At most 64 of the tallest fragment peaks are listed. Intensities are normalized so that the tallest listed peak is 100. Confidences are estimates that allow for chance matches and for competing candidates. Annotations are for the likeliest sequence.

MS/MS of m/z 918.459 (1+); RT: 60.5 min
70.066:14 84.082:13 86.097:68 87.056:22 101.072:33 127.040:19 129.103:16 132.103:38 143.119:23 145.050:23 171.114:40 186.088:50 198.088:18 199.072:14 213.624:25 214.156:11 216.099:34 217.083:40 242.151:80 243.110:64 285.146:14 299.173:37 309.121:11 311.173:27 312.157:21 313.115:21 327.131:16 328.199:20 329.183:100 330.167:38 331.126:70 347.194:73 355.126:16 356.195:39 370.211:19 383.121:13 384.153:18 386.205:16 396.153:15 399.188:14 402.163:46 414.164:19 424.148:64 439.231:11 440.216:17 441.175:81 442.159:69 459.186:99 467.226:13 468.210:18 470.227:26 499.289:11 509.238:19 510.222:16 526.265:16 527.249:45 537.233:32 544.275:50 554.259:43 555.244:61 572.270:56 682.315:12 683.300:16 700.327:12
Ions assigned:
132.103  y_1 +L
347.194  y_3 +QS
217.083  b_2 +SE
331.126  b_3 +N
402.163  b_4 +A
459.186  b_5 +G
572.270  b_6 +I
700.327  b_7 +Q
329.183  y_3-H2O
499.289  y_5-H2O
384.153  b_4-H2O
441.175  b_5-H2O
442.159  b_5-NH3
554.259  b_6-H2O
555.244  b_6-NH3
682.315  b_7-H2O
683.300  b_7-NH3
544.275  a_6
242.151  internal-AGI
243.110  internal-NAG
299.173  internal-GIQ
356.195  internal-NAGI
370.211  internal-AGIQ
386.205  internal-GIQS
86.097  Imm-L/I
87.056  Imm-N
101.072  Imm-Q
Sequence: SENAGIQSL (confidence 99%)
Monoisotopic mass: 917.4454 Da
Bonds covered: 7 of 8
Species: Homo sapiens
Neutral mass: 917.452 Da

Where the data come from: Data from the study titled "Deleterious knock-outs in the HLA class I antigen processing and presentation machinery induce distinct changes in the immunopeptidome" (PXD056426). Sample species: Homo sapiens. Conditions of this sample: strain: HAP1; material: cultured cells; extract: HLA class I immunopeptides (W6/32 immunoprecipitation). Proteolytic digestion was not part of the sample preparation. Fragmentation: HCD; instrument: Q Exactive HF.